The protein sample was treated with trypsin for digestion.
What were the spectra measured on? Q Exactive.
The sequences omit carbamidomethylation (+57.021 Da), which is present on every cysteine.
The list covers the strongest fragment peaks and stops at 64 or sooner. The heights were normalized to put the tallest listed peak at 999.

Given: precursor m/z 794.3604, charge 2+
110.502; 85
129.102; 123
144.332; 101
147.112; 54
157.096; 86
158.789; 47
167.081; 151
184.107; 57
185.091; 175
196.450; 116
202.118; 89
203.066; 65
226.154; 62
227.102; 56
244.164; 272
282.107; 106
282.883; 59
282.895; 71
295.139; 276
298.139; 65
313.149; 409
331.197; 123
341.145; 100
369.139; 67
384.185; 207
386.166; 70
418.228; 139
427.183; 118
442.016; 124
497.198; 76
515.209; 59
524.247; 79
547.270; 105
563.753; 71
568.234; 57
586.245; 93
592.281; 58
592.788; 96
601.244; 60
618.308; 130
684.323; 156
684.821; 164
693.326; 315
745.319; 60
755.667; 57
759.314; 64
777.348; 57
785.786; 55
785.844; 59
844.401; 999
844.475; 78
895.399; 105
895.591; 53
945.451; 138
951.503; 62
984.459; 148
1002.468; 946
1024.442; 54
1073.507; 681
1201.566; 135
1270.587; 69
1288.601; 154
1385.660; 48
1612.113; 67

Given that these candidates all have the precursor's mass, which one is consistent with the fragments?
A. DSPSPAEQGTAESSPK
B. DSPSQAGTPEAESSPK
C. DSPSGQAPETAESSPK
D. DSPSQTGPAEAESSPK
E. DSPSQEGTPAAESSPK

B, that is, DSPSQAGTPEAESSPK.

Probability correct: 0.99
Labelled peaks: 844.401 (y8), 1002.468 (y10), 1073.507 (y11), 313.149 (PSQ internal), 693.326 (y14^2+), 295.139 (PSQ-H2O internal), 244.164 (y2), 384.185 (PSQA internal), 185.091 (SP internal), 684.821 (y14-NH3^2+), 684.323 (y14-H2O^2+), 1288.601 (y13), 167.081 (SP-H2O internal), 984.459 (y10-H2O), 418.228 (y4), 945.451 (y9), 1201.566 (y12), 618.308 (y6), 129.102 (y1-H2O), 331.197 (y3), 427.183 (PEAE internal), 282.107 (b3-H2O), 547.270 (y5), 586.245 (b6), 157.096 (SP-CO internal), 497.198 (b5-H2O), 1270.587 (y13-H2O), 369.139 (b4-H2O), 203.066 (b2), 298.139 (PEA internal), 226.154 (y2-H2O), 601.244 (PEAESS internal), 785.844 (p-NH3^2+), 515.209 (b5), 592.281 (y12-H2O^2+), 568.234 (b6-H2O), 227.102 (PE internal), 147.112 (y1), 1385.660 (y14)